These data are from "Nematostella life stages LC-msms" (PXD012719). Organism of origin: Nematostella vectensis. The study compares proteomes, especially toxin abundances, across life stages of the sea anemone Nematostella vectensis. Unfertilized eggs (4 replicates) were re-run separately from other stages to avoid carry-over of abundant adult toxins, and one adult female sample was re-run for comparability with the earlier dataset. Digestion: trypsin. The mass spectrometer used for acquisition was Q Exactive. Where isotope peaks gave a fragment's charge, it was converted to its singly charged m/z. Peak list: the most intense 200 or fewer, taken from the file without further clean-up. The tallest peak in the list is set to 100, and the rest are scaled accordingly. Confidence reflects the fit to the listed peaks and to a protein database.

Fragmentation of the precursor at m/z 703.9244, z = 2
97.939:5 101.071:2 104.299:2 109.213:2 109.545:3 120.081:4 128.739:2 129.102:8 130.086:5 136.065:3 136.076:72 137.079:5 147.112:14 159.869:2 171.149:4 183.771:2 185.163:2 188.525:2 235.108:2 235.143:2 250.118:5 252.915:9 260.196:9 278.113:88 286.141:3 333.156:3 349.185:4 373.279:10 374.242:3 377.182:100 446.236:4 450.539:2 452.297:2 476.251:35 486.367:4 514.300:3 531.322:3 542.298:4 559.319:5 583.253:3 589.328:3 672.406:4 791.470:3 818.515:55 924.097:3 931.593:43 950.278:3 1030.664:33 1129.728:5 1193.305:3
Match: [+43.0058]-AYVVLGQFLLLK
Estimated confidence: fairly high, 85%
Also possible: anything else - very low, 15%
PTMs: carbamylation on the N-terminus; Error: +0.7 ppm; Source protein: Barrier-to-autointegration factor-like protein (NEMVEDRAFT_v1g167466, A7S7R7); Position in protein: 43-54; Species: Nematostella vectensis; Observed mass: 1405.834 Da; Stretches of unproven order: A1-Y2, G6-F8
Interpreted peaks:
101.071: imm(Q)
120.081: imm(F)
129.102: y1-H2O
130.086: y1-NH3
136.076: imm(Y)
137.079: imm(Y) 13C
147.112: y1
250.118: a2
260.196: y2
278.113: b2
333.156: internal-GQF
349.185: a3
373.279: y3
374.242: internal-FLL
377.182: b3
446.236: internal-LGQF
476.251: b4
486.367: y4
589.328: b5
818.515: y7
931.593: y8
1030.664: y9
1129.728: y10